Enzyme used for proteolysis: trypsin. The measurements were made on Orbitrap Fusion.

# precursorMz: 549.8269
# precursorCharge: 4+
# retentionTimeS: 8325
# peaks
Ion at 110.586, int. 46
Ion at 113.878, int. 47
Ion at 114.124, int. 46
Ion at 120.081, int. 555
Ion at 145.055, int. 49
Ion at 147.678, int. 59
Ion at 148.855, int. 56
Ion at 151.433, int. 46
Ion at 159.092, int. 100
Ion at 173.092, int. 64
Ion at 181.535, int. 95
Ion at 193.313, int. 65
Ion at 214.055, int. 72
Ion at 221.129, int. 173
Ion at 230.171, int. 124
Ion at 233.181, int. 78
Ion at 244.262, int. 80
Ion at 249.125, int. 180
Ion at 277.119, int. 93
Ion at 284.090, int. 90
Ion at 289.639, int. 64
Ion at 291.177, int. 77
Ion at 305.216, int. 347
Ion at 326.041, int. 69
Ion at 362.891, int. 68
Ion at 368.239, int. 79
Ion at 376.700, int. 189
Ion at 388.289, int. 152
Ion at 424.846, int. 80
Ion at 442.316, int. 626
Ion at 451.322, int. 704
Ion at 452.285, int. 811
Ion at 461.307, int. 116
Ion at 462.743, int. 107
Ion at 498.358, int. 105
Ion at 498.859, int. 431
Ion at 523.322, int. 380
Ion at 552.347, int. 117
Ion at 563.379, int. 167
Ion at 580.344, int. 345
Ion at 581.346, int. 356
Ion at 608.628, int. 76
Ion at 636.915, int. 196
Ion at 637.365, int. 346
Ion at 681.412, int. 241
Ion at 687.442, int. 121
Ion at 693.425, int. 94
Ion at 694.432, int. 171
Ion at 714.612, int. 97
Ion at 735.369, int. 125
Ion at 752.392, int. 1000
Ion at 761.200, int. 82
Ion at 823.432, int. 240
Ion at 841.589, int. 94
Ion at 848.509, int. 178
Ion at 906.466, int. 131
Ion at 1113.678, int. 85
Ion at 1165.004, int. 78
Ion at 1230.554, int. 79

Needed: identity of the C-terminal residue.
Lysine [K].

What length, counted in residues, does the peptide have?
Number of residues: 11.

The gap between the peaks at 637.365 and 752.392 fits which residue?
With a residue mass of 115.027, aspartate (D) matches the gap of 115.027.

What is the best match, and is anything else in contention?
[+304.2071]-FANDATFEIK[+304.2071]K[+304.2071]
Assignment confidence: confident

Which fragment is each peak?
imm F at 120.08, internal AT at 173.09, internal TF-CO at 221.13, internal TF at 249.13, internal FE at 277.12, cleaved tag at 305.22, y2 2+ at 442.32, y1 at 451.32, b1 at 452.29, y3 2+ at 498.86, b2 at 523.32, y4 2+ at 563.38, y5 2+ at 636.92, b3 at 637.37, y6 2+ at 687.44, b4-NH3 at 735.37, b4 at 752.39, b5 at 823.43, b6-H2O at 906.47

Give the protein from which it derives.
Pyruvate dehydrogenase E1 component subunit alpha, somatic form, mitochondrial (Pdha1, P35486), residues 30 to 40.

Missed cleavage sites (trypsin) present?
Missed after K10; count 1.

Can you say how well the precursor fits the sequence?
From the calculated m/z, 549.8266, an error of +0.6 ppm follows.